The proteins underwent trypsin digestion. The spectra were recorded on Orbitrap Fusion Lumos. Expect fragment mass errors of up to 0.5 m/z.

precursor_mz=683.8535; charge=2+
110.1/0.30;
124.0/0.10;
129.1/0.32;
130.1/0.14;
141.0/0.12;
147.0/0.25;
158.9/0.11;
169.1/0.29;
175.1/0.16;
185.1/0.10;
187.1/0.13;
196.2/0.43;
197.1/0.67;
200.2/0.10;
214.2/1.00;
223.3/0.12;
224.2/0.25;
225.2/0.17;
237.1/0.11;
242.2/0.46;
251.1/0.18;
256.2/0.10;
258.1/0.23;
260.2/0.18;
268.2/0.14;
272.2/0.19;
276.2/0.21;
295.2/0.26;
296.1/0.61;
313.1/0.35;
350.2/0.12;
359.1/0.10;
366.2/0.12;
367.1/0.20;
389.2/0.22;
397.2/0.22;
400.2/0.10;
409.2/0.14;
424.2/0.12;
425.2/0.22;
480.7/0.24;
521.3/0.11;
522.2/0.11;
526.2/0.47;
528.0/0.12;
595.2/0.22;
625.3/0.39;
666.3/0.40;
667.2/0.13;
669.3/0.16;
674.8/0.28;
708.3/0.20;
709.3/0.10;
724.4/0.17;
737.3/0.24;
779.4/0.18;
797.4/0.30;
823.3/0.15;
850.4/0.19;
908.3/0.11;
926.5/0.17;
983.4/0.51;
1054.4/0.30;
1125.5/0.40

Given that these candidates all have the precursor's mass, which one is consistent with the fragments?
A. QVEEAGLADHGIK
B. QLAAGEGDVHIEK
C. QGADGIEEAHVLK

It's B: QLAAGEGDVHIEK. The counts of b and y ions that match are 3 for A, 13 for B and 3 for C.

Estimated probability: 0.99
Labelled peaks:
| m/z | ion |
|---|---|
| 110.1 | imm. H |
| 129.1 | y1-H2O |
| 147.0 | y1 |
| 214.2 | a2 |
| 242.2 | b2 |
| 258.1 | y2-H2O |
| 276.2 | y2 |
| 295.2 | b3-H2O |
| 296.1 | b3-NH3 |
| 313.1 | b3 |
| 366.2 | b4-H2O |
| 367.1 | b4-NH3 |
| 389.2 | y3 |
| 424.2 | b5-NH3 |
| 526.2 | y4 |
| 528.0 | y10(2+) |
| 625.3 | y5 |
| 674.8 | p-H2O(2+) |
| 724.4 | b8-H2O |
| 797.4 | y7 |
| 823.3 | b9-H2O |
| 926.5 | y8 |
| 983.4 | y9 |
| 1054.4 | y10 |
| 1125.5 | y11 |